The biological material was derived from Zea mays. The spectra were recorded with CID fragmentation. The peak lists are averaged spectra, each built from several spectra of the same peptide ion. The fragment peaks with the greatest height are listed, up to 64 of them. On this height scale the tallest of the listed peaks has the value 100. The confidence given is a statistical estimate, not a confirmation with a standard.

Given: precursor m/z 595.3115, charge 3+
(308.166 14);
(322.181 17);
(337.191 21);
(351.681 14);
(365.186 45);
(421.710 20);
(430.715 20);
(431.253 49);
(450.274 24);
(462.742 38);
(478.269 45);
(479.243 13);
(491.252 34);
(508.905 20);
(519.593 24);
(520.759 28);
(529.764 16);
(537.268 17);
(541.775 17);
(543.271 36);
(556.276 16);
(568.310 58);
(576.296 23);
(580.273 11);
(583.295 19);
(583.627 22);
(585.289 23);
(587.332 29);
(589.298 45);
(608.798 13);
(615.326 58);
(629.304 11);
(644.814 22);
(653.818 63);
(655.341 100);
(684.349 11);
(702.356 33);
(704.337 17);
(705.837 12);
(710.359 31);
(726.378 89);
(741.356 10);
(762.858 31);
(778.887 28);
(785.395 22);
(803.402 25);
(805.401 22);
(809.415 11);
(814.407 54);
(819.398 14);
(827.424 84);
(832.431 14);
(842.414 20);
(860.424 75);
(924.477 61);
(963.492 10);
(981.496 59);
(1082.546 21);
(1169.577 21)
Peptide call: GVAHIHSTGPTASHGNIK
Certainty: very strong
Modifications: none
Molecular formula: C76H122N26O24
Share of listed intensity explained: 93%
Cleavages seen: 17 of 17
Annotated peaks:
431.253  y4
568.310  y5
655.341  y6
726.378  y7
827.424  y8
924.477  y9
462.742  y9 2+
981.496  y10
491.252  y10 2+
1082.546  y11
541.775  y11 2+
1169.577  y12
585.289  y12 2+
653.818  y13 2+
710.359  y14 2+
778.887  y15 2+
519.593  y15 3+
814.407  y16 2+
543.271  y16 3+
576.296  y17 3+
365.186  b4
478.269  b5
615.326  b6
308.166  b6 2+
702.356  b7
351.681  b7 2+
803.402  b8
860.424  b9
430.715  b9 2+
479.243  b10 2+
529.764  b11 2+
608.798  b13 2+
705.837  b15 2+
762.858  b16 2+
819.398  b17 2+
809.415  y8-H2O
963.492  y10-H2O
644.814  y13-H2O 2+
805.401  y16-H2O 2+
684.349  b7-H2O
785.395  b8-H2O
842.414  b9-H2O
421.710  b9-H2O 2+
520.759  b11-H2O 2+
556.276  b12-H2O 2+
337.191  a4
450.274  a5
587.332  a6
832.431  a9
589.298  prec-H2O 3+
322.181  internal AHI